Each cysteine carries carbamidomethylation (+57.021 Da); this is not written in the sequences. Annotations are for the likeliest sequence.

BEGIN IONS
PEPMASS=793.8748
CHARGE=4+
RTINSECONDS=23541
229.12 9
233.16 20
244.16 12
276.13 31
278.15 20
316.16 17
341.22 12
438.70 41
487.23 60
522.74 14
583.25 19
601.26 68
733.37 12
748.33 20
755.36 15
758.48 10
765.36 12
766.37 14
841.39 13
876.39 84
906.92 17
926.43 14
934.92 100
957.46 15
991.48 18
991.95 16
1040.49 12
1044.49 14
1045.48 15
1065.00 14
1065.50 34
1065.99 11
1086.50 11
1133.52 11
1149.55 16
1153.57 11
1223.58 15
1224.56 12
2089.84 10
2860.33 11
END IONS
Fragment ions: 278.15 -> y2; 957.46 -> y8; 1086.50 -> y9; 1223.58 -> y10; 934.92 -> y17++; 991.48 -> y18++; 1065.00 -> y19++; 766.37 -> y21+++; 601.26 -> b5; 748.33 -> b6; 876.39 -> b7; 1044.49 -> b9; 926.43 -> y17-NH3++; 583.25 -> b5-H2O; 276.13 -> int. FQ; 316.16 -> int. PAF; 1045.48 -> b9 isotope; 1065.50 -> y19++ isotope
Matches: {"CPETLFQPAFIGMESAGIHETTYNSIMK": "90%"}
Mods: only the fixed ones; Chemical formula: C140H214N34O44S3; Mass error: -0.5 ppm; Matched intensity: 59%; Bonds covered: 10 of 27; Neutral mass: 3171.470 Da

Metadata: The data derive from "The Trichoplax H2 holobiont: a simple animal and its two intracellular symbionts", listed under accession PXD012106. The sample originates from Trichoplax sp. H2. Recorded for this sample: material: whole animals. Digested with trypsin. Which instrument and fragmentation? Q Exactive and HCD.